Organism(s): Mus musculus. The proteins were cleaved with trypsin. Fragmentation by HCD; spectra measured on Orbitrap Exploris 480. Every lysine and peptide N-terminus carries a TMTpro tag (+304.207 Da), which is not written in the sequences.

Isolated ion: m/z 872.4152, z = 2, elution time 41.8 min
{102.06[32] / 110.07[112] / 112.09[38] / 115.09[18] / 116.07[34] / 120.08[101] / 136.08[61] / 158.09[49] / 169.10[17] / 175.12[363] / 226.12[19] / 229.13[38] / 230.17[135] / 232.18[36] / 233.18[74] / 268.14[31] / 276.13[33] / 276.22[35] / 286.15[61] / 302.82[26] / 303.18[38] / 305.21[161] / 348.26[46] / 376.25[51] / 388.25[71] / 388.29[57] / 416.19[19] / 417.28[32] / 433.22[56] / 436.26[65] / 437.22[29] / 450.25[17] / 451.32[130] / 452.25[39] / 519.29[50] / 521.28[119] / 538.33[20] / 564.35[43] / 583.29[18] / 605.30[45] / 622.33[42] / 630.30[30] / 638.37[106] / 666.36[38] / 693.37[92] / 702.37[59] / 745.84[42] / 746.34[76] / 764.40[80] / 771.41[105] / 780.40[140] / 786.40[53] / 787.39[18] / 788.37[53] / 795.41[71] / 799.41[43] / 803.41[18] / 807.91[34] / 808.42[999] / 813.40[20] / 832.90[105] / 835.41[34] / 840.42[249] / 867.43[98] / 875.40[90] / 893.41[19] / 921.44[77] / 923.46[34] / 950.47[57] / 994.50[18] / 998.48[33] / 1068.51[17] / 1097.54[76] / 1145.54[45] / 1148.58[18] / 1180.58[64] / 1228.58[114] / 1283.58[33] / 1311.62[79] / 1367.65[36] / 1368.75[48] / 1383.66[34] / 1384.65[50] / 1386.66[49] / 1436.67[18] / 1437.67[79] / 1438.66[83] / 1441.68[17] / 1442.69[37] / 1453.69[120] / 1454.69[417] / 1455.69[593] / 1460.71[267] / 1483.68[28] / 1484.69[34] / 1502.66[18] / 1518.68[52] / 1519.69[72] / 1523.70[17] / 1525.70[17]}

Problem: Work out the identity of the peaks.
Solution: 175.12 is y1 +R | 303.18 is y2 +Q | 450.25 is y3 +F | 521.28 is y4 +A | 622.33 is y5 +T | 693.37 is y6 +A | 780.40 is y7 +S | 867.43 is y8 +S | 998.48 is y9 +M | 1145.54 is y10 +F | 452.25 is b1 +M(+15.99) | 158.09 is y1-NH3 | 286.15 is y2-NH3 | 433.22 is y3-NH3 | 605.30 is y5-NH3 | 1228.58 is y11-CH4SO | 813.40 is b4-CH4SO | 840.42 is precursor-CH4SO 2+ | 112.09 is immonium R-NH3 | 120.08 is immonium F | 305.21 is whole tag

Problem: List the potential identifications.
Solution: M(+15.99)M(+15.99)FMSSATAFQR, 0.98

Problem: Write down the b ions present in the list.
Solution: b1.

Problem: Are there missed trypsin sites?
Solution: No.

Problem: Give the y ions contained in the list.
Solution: y1, y2, y3, y4, y5, y6, y7, y8, y9 and y10.